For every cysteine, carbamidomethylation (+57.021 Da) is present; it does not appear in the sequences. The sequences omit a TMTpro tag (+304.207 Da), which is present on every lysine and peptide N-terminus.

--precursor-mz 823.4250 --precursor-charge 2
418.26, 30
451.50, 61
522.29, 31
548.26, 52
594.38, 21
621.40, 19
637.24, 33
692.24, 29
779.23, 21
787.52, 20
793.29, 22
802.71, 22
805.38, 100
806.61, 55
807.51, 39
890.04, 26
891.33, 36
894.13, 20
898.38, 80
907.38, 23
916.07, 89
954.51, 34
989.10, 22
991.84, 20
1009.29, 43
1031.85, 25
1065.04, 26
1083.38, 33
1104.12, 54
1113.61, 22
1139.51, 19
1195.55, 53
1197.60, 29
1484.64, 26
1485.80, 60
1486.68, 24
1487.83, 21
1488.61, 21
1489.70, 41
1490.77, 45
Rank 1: EEESTEGEK [probable, 95%]
Mods: only the fixed ones | Intensity explained: 21% | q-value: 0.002 | Stretches of unproven order: E1-E2, T5-E6, G7-E8
Peak identities: 451.50 y1, 637.24 y3, 692.24 b3, 779.23 b4, 954.51 y6, 1009.29 b6, 1083.38 y7, 1195.55 b8

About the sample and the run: The sample was prepared from Mus musculus. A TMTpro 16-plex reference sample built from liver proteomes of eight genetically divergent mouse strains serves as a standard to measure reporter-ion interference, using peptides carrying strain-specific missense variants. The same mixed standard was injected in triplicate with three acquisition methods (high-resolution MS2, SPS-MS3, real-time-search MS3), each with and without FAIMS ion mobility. The sample: material: liver; mixed channels: liver from 8 mouse strains (129S1/SvImJ, A/J, C57BL/6J, CAST/EiJ, NOD/ShiLtJ, NZO/HlLtJ, PWK/PhJ, WSB/EiJ). Digestion of the proteins employed trypsin. MS/MS on Orbitrap Eclipse, fragmentation by CID. Fragment m/z values are accurate only to about 0.5.